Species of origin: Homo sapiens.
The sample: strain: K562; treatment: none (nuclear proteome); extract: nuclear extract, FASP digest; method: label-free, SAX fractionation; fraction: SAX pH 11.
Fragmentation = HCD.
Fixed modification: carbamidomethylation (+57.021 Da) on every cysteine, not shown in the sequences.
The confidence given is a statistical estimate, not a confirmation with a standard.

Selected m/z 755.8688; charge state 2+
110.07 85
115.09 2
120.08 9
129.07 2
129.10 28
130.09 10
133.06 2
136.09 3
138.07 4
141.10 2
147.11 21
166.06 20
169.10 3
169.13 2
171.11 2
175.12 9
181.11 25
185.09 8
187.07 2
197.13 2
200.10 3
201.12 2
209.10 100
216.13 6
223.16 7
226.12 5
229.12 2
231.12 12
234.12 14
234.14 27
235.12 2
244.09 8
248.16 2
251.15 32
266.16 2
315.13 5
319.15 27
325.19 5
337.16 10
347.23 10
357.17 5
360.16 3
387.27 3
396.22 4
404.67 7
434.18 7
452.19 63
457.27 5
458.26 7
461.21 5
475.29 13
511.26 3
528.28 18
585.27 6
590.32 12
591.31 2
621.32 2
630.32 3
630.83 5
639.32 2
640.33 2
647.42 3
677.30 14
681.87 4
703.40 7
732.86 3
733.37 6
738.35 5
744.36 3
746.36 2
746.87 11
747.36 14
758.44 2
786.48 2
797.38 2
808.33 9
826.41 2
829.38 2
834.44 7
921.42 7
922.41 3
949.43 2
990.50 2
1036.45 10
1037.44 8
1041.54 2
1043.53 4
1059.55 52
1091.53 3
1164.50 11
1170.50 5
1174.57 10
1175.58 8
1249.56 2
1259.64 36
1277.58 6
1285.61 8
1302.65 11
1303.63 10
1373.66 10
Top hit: HAQDPQMLDQLSK
Estimated confidence: 99%
Other possibilities: nothing close
Precursor error: -1.0 ppm
Explained intensity: 69%
Bond coverage: 11 of 12
Taxon: Homo sapiens
Neutral mass: 1509.723 Da
Peak identities:
209.10: b2
110.07: imm H
452.19: b4
1059.55: y9
129.10: y1-H2O
234.14: y2
319.15: b3-H2O
181.11: a2
147.11: y1
747.36: parent-NH3^2+
677.30: b6
475.29: y4
590.32: y5
1302.65: y11
1164.50: b10
746.87: parent-H2O^2+
130.09: y1-NH3
347.23: y3
1036.45: b9
1373.66: y12
1174.57: y10
337.16: b3
808.33: b7
1285.61: y11-NH3
244.09: QD internal
458.26: y4-NH3
404.67: b7^2+
434.18: b4-H2O
703.40: y6
834.44: y7
921.42: b8
585.27: PQMLD internal
1277.58: b11
216.13: y2-H2O
461.21: b8^2+
457.27: y4-H2O
226.12: PQ internal
315.13: AQD internal
360.16: MLD internal
200.10: AQ internal
1041.54: y9-H2O
201.12: LS internal
229.12: LD internal